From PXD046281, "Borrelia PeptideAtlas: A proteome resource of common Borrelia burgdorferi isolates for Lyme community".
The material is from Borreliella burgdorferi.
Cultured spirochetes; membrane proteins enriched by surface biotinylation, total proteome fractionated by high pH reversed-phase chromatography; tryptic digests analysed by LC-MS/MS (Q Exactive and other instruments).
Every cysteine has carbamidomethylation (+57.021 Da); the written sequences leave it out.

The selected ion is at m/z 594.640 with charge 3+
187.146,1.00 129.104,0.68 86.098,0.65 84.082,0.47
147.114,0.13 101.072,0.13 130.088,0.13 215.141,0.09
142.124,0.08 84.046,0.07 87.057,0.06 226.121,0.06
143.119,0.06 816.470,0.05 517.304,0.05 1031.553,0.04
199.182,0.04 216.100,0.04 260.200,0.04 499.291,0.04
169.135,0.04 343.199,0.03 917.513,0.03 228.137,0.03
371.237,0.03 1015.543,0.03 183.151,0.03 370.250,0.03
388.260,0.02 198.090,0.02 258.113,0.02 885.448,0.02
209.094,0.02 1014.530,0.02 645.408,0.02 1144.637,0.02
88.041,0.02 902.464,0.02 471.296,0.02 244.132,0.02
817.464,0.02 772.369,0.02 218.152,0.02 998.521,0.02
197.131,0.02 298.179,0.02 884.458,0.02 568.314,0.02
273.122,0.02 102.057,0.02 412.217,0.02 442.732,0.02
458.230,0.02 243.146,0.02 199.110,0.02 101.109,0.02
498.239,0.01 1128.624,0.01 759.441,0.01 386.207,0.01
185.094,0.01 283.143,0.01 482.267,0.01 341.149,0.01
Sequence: unknown
Precursor neutral mass: 1780.898 Da